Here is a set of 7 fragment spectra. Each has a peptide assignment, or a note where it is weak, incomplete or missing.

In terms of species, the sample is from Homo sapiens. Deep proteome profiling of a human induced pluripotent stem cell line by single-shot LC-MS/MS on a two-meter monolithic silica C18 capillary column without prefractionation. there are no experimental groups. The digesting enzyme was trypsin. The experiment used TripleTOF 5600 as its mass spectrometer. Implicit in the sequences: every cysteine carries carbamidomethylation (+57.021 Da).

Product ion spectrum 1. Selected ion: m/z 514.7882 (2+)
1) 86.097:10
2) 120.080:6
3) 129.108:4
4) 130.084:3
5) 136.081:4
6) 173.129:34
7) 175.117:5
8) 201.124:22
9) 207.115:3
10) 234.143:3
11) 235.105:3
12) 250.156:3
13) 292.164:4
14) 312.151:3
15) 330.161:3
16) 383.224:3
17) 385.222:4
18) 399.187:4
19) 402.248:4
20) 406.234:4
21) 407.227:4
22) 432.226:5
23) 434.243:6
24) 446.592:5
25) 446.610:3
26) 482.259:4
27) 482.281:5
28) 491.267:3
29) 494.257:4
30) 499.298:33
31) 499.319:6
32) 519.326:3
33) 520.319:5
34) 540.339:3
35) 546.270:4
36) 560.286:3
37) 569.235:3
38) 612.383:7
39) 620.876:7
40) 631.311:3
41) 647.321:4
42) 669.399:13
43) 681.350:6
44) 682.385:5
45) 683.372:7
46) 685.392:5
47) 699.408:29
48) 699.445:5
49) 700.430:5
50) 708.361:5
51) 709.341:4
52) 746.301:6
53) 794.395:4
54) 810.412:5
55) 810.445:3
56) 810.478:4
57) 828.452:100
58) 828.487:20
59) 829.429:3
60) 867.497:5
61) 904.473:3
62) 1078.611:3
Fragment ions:
immonium L/I: 86.097
a2: 173.129
y1: 175.117
b2: 201.124
y4++: 250.156
b3-H2O: 312.151
b3: 330.161
y3-NH3: 385.222
b4-H2O: 399.187
y3: 402.248
y4-NH3: 482.281
y4: 499.298
y5: 612.383
y6-NH3: 682.385
y6: 699.408
y7-H2O: 810.445
y7: 828.452
Suggested sequence: TVESLPNLR (confidence 99%)
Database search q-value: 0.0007
From protein: Leucine-rich repeat neuronal protein 1 (LRRN1, Q6UXK5)

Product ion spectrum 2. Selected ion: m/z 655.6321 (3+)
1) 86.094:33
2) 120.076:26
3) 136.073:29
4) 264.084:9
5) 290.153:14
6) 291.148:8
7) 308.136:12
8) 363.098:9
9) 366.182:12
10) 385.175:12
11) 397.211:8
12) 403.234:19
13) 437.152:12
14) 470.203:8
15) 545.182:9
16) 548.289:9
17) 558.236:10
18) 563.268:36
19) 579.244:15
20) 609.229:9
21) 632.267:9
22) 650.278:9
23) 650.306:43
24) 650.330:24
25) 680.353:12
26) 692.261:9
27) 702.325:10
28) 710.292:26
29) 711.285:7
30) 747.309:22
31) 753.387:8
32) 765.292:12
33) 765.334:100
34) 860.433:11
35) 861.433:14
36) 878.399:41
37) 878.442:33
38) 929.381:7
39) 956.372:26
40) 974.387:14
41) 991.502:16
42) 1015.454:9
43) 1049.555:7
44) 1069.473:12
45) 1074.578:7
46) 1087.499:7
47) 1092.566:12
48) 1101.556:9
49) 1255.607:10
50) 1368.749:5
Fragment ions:
b3: 290.153
int. DSC: 363.098
y3: 403.234
int. FEC: 437.152
y4: 563.268
y5: 650.306
b6-H2O: 692.261
y6-H2O: 747.309
y6: 765.334
b8-H2O: 956.372
b8: 974.387
y8: 991.502
b9-H2O: 1069.473
y10: 1255.607
Suggested sequence: AAFECMYTLLDSCLDR (confidence 90%)
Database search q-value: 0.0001
From protein: Cullin-associated NEDD8-dissociated protein 1 (CAND1, Q86VP6)

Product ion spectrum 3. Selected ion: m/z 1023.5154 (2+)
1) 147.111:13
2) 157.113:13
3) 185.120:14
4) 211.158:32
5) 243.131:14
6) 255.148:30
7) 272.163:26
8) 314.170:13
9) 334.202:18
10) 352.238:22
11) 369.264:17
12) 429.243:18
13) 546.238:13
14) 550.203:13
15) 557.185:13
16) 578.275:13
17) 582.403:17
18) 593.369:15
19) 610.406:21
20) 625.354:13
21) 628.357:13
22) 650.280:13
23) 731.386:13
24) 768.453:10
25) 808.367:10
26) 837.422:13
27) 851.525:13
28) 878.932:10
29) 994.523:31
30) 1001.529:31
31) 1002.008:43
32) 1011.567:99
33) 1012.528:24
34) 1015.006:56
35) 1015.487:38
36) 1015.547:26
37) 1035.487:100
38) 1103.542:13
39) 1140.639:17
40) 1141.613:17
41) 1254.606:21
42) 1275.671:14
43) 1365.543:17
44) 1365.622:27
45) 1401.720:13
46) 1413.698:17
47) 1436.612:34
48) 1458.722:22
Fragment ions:
y2-NH3: 255.148
b3-NH3: 352.238
b3: 369.264
b5-NH3: 593.369
b5: 610.406
b15++: 837.422
b16-H2O++: 878.932
b9-NH3: 994.523
b9: 1011.567
precursor-NH3++: 1015.006
y9: 1035.487
y12: 1365.622
b12: 1401.720
b13: 1458.722
Suggested sequence: RVLLQASQDENFGNTTPR (confidence 90%)
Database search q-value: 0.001
From protein: Nuclear pore complex protein Nup107 (NUP107, P57740)

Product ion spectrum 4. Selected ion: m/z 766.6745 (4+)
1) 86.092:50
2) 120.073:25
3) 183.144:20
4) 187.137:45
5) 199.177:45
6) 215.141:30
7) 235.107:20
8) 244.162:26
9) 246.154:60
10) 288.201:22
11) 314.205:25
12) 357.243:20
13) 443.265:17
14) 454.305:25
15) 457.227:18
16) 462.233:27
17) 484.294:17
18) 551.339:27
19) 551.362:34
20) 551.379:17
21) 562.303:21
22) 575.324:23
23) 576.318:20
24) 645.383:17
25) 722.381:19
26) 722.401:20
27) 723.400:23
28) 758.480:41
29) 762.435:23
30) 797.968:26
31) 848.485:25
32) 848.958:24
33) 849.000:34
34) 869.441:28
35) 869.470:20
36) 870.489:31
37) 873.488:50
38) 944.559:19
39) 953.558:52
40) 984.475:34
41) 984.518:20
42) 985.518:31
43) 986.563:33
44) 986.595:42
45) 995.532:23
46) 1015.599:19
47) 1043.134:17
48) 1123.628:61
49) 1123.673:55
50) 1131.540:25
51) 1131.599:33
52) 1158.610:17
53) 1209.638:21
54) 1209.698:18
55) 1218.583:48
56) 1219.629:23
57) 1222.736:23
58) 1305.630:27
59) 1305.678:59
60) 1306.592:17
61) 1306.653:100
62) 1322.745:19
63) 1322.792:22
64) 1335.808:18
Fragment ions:
y2: 288.201
y4-NH3: 484.294
y10++: 562.303
y6: 645.383
y14++: 762.435
y15++: 797.968
y16++: 848.485
b9-NH3: 869.441
y8: 873.488
y18-H2O++: 944.559
y18++: 953.558
y9: 986.563
y10: 1123.628
y12: 1335.808
Suggested sequence: GVNSLSQSLSANPLTASTLVHLDLSGNVLR (confidence 60%)

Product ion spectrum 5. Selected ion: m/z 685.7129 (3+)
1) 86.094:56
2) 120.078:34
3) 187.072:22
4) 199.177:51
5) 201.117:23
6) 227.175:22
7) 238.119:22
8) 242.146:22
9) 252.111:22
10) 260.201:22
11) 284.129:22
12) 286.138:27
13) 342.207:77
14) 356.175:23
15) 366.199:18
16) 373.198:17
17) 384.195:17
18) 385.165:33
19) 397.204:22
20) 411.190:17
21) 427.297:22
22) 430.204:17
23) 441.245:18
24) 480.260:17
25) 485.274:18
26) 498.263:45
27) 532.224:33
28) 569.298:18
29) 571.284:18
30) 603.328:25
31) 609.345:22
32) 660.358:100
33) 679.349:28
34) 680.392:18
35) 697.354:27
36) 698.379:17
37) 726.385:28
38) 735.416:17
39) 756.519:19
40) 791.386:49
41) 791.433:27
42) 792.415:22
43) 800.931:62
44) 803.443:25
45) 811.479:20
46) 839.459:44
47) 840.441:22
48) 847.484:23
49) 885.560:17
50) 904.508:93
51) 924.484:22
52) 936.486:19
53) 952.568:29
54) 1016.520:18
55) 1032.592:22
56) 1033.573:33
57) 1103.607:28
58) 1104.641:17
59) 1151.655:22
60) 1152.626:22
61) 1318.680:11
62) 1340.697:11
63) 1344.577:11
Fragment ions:
immonium L/I: 86.094
a2: 199.177
b2: 227.175
y2: 260.201
b3: 342.207
int. PGTEL: 498.263
int. PGTELA: 569.298
y5: 603.328
y6: 660.358
y7: 791.386
y15-NH3++: 792.415
y15++: 800.931
b8: 839.459
b11: 1151.655
Suggested sequence: LIDLPGTELAQLMGEVDLK (confidence 90%)
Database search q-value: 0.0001
From protein: Rho GTPase-activating protein 19 (ARHGAP19, Q14CB8)

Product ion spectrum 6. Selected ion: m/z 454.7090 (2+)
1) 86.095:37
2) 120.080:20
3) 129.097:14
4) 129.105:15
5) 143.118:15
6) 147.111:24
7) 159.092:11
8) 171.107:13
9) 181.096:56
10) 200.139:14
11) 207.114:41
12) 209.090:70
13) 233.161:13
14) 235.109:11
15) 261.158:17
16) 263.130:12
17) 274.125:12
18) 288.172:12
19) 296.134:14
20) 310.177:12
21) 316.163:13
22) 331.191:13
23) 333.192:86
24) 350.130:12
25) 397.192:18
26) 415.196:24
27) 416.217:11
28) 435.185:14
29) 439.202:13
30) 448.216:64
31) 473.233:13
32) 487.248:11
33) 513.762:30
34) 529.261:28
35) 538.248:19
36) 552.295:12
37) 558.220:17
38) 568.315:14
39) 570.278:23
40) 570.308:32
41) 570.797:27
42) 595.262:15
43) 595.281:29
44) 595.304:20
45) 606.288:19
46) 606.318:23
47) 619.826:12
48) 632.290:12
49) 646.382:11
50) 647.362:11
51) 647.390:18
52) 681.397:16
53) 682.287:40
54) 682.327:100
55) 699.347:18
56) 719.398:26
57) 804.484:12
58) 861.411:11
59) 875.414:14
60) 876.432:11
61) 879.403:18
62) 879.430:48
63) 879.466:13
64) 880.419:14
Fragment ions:
immonium F: 120.080
y1: 147.111
immonium W: 159.092
b2-H2O: 209.090
y2-NH3: 316.163
y2: 333.192
int. SFD: 350.130
y3: 448.216
b5-H2O: 558.220
y4: 595.281
y5: 682.327
Suggested sequence: EPSFDWK (confidence 98%)
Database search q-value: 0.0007
From protein: DNA-dependent protein kinase catalytic subunit (PRKDC, P78527)

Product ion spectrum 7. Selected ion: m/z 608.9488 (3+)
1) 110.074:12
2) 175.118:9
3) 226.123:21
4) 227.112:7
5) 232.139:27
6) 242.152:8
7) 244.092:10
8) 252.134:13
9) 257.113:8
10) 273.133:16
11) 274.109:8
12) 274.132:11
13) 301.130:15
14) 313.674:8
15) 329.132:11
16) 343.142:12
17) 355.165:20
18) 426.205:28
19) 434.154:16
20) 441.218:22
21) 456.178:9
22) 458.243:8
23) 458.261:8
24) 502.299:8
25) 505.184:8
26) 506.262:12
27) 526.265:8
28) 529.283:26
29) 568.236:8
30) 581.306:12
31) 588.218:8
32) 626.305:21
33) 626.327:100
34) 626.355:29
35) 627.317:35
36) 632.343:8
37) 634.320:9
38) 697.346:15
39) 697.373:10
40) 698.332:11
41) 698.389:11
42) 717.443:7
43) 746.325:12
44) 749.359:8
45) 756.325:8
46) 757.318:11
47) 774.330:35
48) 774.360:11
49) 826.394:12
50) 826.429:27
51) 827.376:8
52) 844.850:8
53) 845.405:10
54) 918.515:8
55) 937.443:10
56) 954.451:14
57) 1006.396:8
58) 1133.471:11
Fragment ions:
y1: 175.118
y2: 232.139
int. CPA: 329.132
int. PQE: 355.165
b3: 434.154
y4-NH3: 441.218
y4: 458.243
y10++: 526.265
y5: 529.283
y6: 626.327
y7: 697.373
b7-H2O: 756.325
b7: 774.330
y8: 826.394
y9-NH3: 937.443
y9: 954.451
Suggested sequence: LCCPATAPQEAPAPEGR (confidence 99%)
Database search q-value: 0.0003
From protein: Zinc finger protein 428 (ZNF428, Q96B54)